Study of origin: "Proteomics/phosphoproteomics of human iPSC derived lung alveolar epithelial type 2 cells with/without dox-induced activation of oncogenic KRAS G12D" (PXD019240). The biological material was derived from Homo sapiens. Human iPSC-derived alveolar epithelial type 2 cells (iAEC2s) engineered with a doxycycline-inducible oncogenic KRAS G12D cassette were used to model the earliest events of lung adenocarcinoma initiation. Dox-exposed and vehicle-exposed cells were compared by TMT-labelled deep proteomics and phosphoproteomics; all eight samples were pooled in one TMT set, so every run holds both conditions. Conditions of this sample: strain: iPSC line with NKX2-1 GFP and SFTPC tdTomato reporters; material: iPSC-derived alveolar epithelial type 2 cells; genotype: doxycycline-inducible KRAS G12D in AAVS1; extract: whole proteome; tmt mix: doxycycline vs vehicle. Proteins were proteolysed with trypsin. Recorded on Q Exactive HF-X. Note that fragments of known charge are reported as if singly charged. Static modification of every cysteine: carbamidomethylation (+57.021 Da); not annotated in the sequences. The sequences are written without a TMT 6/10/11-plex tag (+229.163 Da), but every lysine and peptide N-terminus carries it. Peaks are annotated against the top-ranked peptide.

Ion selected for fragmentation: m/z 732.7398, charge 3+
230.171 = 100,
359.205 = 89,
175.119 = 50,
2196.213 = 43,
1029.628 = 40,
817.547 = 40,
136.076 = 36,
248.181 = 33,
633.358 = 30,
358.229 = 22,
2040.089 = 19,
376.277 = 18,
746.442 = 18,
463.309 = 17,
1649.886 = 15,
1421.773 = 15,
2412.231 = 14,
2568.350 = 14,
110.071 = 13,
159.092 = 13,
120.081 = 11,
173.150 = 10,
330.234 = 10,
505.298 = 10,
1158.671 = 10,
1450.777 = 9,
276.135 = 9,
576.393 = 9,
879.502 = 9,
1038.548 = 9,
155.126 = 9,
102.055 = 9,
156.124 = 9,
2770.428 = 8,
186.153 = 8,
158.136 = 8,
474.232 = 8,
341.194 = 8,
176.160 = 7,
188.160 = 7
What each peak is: y1 (175.119), y5 (817.547), y7 (1029.628), y8 (1158.671), y10 (1450.777), b1 (358.229), b2 (505.298), b3 (633.358), b4 (746.442), b6 (1038.548), a1 (330.234), prec (2196.213), imm(E) (102.055), imm(F) (120.081), imm(Y) (136.076), whole tag (230.171)
Proposed sequence: QFQLYEEPDTKLAR
Match confidence: 0.99
PTMs: only the fixed ones; Elemental formula: C94[13C]8H160N22[15N]2O29; Share of listed intensity explained: 55%; Protein's organism: Homo sapiens